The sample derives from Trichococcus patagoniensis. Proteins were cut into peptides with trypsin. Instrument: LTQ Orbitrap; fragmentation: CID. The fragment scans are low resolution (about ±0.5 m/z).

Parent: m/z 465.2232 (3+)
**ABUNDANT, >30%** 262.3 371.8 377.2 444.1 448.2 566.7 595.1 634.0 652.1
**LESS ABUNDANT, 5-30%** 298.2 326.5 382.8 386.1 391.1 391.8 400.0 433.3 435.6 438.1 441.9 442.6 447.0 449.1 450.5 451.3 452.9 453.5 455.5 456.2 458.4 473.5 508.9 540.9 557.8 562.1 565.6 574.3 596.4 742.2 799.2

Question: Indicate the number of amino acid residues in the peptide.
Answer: The peptide is 12 residues long.

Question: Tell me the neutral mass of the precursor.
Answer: The value is 1392.648 Da, the product of (m/z − 1.00728) and 3.

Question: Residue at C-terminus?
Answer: That is arginine (R).

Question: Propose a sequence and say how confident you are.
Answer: LAHTTQFM(+15.99)ADSR
Confidence: firm, 99%

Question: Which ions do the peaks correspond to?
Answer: y2 = 262.3; y3 = 377.2; y4 = 448.2; y5 = 595.1; y5++ = 298.2; y6 = 742.2; y6++ = 371.8; y7++ = 435.6; b6 = 652.1; b6++ = 326.5; b7 = 799.2; b7++ = 400.0; b8++ = 473.5; b10++ = 566.7; b7-H2O++ = 391.1; b10-H2O++ = 557.8; y4 13C = 449.1

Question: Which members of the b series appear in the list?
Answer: b6, b7, b8 and b10.